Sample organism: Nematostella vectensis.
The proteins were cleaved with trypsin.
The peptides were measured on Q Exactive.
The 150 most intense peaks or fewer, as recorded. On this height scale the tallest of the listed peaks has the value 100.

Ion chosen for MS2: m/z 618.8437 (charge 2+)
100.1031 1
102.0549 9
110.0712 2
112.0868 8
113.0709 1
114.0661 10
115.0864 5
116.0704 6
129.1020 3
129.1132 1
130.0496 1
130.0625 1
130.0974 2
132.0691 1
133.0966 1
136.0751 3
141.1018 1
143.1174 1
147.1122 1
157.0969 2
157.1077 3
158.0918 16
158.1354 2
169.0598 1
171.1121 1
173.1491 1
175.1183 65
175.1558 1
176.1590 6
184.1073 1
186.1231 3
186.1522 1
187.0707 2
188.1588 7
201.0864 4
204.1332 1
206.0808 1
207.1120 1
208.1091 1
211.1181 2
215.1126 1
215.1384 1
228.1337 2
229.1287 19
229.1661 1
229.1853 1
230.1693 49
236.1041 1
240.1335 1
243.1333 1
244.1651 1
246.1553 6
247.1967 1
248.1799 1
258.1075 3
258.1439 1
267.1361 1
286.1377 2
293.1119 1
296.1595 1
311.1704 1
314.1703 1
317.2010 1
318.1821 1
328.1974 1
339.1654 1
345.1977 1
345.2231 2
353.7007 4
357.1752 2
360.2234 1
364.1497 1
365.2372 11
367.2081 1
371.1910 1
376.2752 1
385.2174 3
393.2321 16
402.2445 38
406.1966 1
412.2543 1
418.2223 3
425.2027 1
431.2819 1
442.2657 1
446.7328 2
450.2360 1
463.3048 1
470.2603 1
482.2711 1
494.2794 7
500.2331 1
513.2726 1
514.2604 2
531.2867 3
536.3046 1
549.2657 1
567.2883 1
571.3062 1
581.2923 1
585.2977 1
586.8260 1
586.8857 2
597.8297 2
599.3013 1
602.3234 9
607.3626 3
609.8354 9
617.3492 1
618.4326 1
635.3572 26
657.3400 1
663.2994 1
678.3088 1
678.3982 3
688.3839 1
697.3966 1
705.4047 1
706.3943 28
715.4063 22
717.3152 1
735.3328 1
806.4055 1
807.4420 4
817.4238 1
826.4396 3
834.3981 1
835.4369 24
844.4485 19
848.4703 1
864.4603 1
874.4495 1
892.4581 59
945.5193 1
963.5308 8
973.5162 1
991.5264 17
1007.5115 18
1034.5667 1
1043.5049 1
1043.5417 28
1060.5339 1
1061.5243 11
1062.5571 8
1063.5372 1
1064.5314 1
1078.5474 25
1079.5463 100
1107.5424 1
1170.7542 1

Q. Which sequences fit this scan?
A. [TMT6plex]-YELAEGVAR
Assignment confidence: 99%

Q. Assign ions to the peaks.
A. 102.05 imm E; 112.09 imm R-NH3; 129.10 internal GV-CO; 129.11 imm R; 136.08 imm Y; 143.12 internal VA-CO; 157.10 internal GV; 157.11 y1-H2O; 158.09 y1-NH3; 169.06 internal EG-H2O; 171.11 internal VA; 175.12 y1; 187.07 internal EG; 201.09 internal AE; 215.14 internal EL-CO; 228.13 internal GVA; 229.13 y2-NH3; 230.17 tag ion; 243.13 internal EL; 246.16 y2; 258.11 internal AEG; 286.14 internal EGV; 296.16 internal ELA-H2O; 314.17 internal ELA; 328.20 y3-NH3; 345.22 y3; 357.18 internal AEGV; 365.24 a1; 371.19 internal LAEG; 385.22 y4-NH3; 393.23 b1; 402.24 y4; 494.28 a2; 513.27 y5-H2O; 514.26 y5-NH3; 531.29 y5; 585.30 y6-NH3; 602.32 y6; 607.36 a3; 609.84 p-H2O++; 635.36 b3; 678.40 a4; 688.38 b4-H2O; 697.40 y7-H2O; 706.39 b4; 715.41 y7; 807.44 a5; 817.42 b5-H2O; 826.44 y8-H2O; 835.44 b5; 844.45 y8; 864.46 a6; 874.45 b6-H2O; 892.46 b6; 963.53 a7; 973.52 b7-H2O; 991.53 b7; 1034.57 a8; 1062.56 b8

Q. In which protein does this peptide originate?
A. Tetratricopeptide repeat protein 19, mitochondrial (NEMVEDRAFT_v1g240214, A7RRN8), residues 312 to 320.

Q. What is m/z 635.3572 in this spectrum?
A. m/z: 635.3572 | Ion: b3 | Description: the first 3 residues (YEL), charge 1+

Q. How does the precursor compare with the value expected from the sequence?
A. theoretical_mz=618.8429; error=+1.3 ppm.

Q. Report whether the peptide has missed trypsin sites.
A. No missed sites.